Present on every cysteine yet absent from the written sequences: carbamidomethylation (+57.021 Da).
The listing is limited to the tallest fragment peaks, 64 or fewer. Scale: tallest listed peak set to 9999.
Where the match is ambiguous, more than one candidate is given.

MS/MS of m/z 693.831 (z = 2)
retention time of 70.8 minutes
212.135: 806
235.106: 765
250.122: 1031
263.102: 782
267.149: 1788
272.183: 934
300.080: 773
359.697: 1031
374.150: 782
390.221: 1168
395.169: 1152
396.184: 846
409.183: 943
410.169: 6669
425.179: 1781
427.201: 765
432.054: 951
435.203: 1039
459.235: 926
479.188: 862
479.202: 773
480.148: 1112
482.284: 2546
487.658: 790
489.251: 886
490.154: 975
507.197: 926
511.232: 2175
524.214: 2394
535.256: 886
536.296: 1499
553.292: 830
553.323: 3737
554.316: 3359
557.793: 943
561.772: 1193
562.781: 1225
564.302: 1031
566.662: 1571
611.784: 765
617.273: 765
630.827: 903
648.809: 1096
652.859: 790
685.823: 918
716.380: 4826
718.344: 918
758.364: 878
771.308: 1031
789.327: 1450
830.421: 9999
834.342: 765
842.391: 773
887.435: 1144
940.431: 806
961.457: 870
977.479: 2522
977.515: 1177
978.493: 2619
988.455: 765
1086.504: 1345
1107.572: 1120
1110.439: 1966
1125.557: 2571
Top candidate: FDFFNYAGLHR - 0.99
Modifications: none
Elemental formula: C67H87N17O16
Theoretical neutral mass: 1385.6517 Da
Share of listed intensity explained: 43%
Cleavages seen: 6 of 10
Precursor neutral mass: 1385.647 Da
Order taken from the database: F1-D2, G8-R11
Identified fragments: y4+ 482.284 | y5+ 553.323 | y6+ 716.380 | y7+ 830.421 | y8+ 977.479 | y8++ 489.251 | y9++ 562.781 | b2+ 263.102 | b3+ 410.169 | b6+ 834.342 | y5-NH3+ 536.296 | y10-NH3++ 611.784 | a2+ 235.106 | int(FFN) 409.183 | int(FNY) 425.179 | int(DFFN) 524.214

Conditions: Biological source: Bos taurus. For digestion, trypsin was used. The measurements were made on timsTOF.